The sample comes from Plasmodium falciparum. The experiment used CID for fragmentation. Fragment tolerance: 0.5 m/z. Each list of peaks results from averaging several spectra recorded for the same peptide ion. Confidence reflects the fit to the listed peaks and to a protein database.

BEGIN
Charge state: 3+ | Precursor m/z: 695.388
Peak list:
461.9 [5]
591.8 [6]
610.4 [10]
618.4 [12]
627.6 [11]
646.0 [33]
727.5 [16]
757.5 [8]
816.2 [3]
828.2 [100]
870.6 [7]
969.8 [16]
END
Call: STIKPATGIAVGFNSGHVVTK - about even
Assigned peaks: b10-18^2 = 461.9 | y7 = 727.5 | y17^2 = 828.2 | b20^2 = 969.8